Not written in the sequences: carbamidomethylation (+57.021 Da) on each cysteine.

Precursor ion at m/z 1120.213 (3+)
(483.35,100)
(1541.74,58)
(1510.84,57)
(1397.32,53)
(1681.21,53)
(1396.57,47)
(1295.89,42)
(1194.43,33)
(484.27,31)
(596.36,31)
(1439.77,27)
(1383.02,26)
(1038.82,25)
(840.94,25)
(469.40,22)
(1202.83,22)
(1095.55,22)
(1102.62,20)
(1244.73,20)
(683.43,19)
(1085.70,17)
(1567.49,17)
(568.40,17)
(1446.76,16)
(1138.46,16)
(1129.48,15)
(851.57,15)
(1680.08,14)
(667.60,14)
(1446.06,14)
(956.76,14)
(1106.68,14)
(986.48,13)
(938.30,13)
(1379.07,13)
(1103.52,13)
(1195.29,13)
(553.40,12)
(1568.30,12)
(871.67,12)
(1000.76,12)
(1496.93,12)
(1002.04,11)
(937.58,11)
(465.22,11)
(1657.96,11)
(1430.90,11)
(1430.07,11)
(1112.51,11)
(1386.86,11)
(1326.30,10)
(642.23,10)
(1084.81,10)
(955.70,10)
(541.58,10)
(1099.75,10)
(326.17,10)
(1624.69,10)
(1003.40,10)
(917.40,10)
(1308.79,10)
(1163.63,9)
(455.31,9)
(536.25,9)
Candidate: IIIEVNSWQSEDLEGMHDVYQ[Deamidated]GFALPPNR
Est. probability: 0.85
Mods: deamidation on Q21 | Elemental formula: C150H224N38O48S | Cleavages seen: 11 of 28 | Taxon: Cutibacterium granulosum | Precursor neutral mass: 3357.617 Da | Order not fixed by the main ion series: I1-E4, N6-S7, S10-V19, G22-F23, P26-R29
Marked peaks: 483.35 = y4 | 596.36 = y5 | 667.60 = y6 | 871.67 = y8 | 1000.76 = y9 | 1163.63 = y10 | 1138.46 = y20++ | 1202.83 = y21++ | 1295.89 = y22++ | 1396.57 = y24++ | 1446.06 = y25++ | 469.40 = b4 | 568.40 = b5 | 955.70 = b8 | 465.22 = y4-H2O | 937.58 = b8-H2O | 1244.73 = b21++ or y11-H2O | 484.27 = y4 M+1

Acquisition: Species: Cutibacterium granulosum DSM 20700. For digestion, trypsin was used. MS2 spectra: CID, acquired on Orbitrap Fusion Lumos. Low-resolution MS/MS; allow 0.5 m/z on fragment masses.